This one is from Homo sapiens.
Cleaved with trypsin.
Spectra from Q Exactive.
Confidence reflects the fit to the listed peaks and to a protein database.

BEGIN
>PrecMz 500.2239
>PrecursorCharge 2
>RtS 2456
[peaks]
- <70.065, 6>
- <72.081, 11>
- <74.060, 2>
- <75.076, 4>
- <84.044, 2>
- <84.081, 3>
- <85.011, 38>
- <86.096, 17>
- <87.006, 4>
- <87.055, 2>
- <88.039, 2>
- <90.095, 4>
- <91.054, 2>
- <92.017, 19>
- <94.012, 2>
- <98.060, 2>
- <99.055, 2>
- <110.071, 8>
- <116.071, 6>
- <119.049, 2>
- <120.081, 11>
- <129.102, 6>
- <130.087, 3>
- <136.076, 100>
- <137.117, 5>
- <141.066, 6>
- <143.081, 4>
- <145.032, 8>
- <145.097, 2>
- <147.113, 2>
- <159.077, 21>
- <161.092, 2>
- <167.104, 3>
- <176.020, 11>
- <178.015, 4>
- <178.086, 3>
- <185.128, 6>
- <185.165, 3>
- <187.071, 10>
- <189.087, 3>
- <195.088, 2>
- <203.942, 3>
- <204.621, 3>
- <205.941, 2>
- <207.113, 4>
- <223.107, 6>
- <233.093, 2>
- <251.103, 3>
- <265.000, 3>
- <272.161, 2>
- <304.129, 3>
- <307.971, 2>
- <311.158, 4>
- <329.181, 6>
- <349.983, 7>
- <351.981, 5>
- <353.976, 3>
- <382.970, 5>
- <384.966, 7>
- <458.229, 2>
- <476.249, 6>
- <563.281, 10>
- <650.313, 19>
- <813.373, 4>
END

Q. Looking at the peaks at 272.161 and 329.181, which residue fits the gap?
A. Delta = 57.020; match: glycine (G) (residue mass 57.021).

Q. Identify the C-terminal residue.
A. Arginine (R).

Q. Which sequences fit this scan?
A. DAYSSFGSR(+10.01), 99%

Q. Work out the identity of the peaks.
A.
  88.039 a1+
  120.081 immonium F
  136.076 immonium Y
  159.077 a2+
  185.128 y1+
  187.071 b2+
  223.107 internal YS-CO
  233.093 internal YS-H2O
  251.103 internal YS
  272.161 y2+
  329.181 y3+
  476.249 y4+
  563.281 y5+
  650.313 y6+
  813.373 y7+

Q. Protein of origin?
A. ATP-dependent RNA helicase DDX3X (DDX3X, O00571), residues 67 to 75; it is shared, with other genes numbering 1.

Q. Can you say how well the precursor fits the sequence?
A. The calculated m/z is 500.2239, so the error is 0.0 ppm.

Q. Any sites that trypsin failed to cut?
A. Missed cleavages: none.